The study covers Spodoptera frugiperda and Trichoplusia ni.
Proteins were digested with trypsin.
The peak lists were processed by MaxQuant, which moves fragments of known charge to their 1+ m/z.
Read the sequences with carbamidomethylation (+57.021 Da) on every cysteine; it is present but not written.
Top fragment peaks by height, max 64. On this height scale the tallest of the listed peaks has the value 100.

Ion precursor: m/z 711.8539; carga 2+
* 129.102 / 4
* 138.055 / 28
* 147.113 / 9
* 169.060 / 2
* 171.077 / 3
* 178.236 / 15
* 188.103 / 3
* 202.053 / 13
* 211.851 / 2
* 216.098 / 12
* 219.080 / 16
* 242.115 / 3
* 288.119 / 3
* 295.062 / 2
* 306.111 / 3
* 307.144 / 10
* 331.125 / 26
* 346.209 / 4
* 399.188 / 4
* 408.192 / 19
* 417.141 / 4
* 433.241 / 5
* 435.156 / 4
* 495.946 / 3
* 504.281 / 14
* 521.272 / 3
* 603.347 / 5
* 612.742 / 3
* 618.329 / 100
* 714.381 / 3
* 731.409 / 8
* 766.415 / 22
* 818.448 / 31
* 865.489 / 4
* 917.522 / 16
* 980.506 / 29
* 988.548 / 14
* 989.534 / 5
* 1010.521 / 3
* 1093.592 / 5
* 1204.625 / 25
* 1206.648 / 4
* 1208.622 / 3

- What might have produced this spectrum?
  AM[+15.9949]SEAVSIPITCK, very strong, 99%

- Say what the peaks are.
  y1-H2O at 129.102, y1 at 147.113, b2 at 219.080, b3-CH4SO at 242.115, int SEA at 288.119, b3 at 306.111, y2 at 307.144, y3 at 408.192, b4-H2O at 417.141, b4 at 435.156, y4 at 521.272, y5 at 618.329, y6-NH3 at 714.381, y6 at 731.409, y7 at 818.448, y8 at 917.522, y9 at 988.548, y11 at 1204.625